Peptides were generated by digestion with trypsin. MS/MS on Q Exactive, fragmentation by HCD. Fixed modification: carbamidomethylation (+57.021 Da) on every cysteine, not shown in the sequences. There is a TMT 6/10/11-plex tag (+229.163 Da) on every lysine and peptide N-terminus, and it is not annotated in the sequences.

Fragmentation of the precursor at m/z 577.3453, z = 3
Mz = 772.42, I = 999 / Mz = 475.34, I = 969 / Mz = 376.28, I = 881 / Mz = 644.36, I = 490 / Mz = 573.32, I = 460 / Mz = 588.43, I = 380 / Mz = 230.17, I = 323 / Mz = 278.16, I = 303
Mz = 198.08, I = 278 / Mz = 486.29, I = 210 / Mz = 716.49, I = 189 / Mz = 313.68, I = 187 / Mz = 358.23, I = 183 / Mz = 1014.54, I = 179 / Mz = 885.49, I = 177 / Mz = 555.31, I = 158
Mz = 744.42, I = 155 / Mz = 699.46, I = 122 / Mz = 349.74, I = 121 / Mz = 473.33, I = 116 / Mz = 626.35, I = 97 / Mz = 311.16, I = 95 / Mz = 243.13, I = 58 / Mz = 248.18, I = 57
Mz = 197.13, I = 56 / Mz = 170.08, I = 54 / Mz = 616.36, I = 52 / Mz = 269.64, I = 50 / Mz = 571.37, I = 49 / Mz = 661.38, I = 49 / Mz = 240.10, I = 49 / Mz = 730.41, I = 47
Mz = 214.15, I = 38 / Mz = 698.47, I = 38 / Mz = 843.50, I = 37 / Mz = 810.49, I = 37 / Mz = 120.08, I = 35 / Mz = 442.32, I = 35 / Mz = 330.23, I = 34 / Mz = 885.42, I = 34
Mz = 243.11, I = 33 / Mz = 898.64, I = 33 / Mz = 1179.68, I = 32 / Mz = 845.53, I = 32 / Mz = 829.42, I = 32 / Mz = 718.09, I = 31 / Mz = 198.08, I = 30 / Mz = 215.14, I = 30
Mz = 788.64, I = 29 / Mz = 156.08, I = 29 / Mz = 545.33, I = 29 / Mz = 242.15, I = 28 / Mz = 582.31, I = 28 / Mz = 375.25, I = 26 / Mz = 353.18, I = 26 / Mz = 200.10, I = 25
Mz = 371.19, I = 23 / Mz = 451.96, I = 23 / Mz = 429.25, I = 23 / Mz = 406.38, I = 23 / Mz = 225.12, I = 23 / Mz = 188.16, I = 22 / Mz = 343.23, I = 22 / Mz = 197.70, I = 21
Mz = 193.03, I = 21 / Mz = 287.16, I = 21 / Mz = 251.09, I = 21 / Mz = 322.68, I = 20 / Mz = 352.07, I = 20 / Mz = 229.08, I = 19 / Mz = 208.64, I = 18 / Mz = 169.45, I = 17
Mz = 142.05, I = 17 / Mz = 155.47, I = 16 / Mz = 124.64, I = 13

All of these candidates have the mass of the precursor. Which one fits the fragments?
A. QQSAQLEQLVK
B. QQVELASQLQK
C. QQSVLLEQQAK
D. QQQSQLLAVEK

A, which is QQSAQLEQLVK.

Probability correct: 99%
Peak identities: 200.10 internal-AQ | 214.15 internal-QL-CO | 215.14 internal-LE-CO | 225.12 internal-LE-H2O | 230.17 cleaved tag | 242.15 internal-QL | 243.13 internal-LE | 330.23 a1 | 353.18 internal-QLE-H2O | 358.23 b1 | 371.19 internal-QLE | 376.28 y1 | 475.34 y2 | 486.29 b2 | 545.33 a3 | 555.31 b3-H2O | 573.32 b3 | 588.43 y3 | 616.36 a4 | 626.35 b4-H2O | 644.36 b4 | 698.47 y4-H2O | 699.46 y4-NH3 | 716.49 y4 | 744.42 a5 | 772.42 b5 | 845.53 y5 | 885.49 b6 | 1014.54 b7